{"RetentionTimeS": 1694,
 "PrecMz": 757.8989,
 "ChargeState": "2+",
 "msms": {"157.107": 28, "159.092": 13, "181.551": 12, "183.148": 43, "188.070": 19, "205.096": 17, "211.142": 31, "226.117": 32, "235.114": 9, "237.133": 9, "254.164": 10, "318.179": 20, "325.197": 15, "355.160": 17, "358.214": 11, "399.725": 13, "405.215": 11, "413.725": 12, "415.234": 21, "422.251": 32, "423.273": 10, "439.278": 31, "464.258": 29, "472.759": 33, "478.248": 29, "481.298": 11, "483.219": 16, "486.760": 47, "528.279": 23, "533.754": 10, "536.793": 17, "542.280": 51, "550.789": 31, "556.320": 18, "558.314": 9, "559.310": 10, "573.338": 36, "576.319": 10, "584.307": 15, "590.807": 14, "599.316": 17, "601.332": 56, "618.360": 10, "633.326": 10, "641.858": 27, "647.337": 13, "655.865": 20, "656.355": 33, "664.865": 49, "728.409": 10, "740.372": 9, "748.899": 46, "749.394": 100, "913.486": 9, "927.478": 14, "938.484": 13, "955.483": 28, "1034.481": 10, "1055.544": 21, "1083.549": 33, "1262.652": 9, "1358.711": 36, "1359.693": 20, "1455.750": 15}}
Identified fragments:
y1	205.096
y2	318.179
y3	415.234
y11	1358.711
b2	254.164
b3	325.197
b4	481.298
b5	618.360
b6^2+	358.214
b8^2+	486.760
b9^2+	550.789
b10^2+	599.316
b11^2+	655.865
b2-NH3	237.133
b5-NH3	601.332
b7-NH3^2+	413.725
b8-NH3	955.483
b8-NH3^2+	478.248
b9-NH3	1083.549
b9-NH3^2+	542.280
b10-NH3^2+	590.807
b11-NH3^2+	647.337
p-H2O^2+	748.899
p-NH3^2+	749.394
internal-PL-CO	183.148
internal-PL	211.142
internal-PQ	226.117
internal-PQE	355.160
internal-PQEQ	483.219
internal-PARHP	559.310
imm. W	159.092
Potential peptides: {"RPARHPQEQPLW": "firm, 99%"}
Chemical formula: C68H103N23O17
Backbone bonds with an ion: 10 of 11
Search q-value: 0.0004
Source protein: Proline-rich protein 4 (PRR4, Q16378)
Taxon: Homo sapiens
Residues whose order the peaks leave open: Q7-E8

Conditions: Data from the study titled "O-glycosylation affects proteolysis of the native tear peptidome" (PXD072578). Derived from Homo sapiens. Recorded for this sample: material: tear fluid; extract: endogenous peptides (10 kDa filtrate). The analysis was done without digesting the sample with a protease. Which instrument and fragmentation? Orbitrap Eclipse and HCD.